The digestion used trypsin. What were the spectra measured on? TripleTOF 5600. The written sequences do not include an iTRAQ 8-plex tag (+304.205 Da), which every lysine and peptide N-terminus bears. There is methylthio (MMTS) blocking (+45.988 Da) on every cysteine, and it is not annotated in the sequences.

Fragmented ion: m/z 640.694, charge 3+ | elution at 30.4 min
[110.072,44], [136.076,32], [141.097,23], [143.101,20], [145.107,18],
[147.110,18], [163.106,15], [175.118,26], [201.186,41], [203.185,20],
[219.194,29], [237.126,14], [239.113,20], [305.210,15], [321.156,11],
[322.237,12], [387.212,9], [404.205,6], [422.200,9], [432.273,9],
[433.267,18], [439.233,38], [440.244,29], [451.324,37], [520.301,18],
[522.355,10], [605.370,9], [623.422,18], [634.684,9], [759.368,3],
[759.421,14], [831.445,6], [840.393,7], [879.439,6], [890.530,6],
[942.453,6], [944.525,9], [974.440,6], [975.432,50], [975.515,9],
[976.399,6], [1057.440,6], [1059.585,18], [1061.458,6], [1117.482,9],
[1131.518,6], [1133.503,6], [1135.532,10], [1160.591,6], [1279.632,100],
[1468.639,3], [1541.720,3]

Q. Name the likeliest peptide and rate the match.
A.
1) QSPVDIDTHTAK - confident

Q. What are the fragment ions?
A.
m/z 451.324: y1
m/z 522.355: y2
m/z 433.267: b1
m/z 520.301: b2
m/z 831.445: b5
m/z 944.525: b6
m/z 1160.591: b8
m/z 1279.632: b9-H2O
m/z 634.684: parent-H2O³⁺
m/z 110.072: H immonium
m/z 305.210: whole tag

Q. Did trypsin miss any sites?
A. Zero missed sites.

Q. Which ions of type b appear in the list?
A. b1, b2, b5, b6 and b8.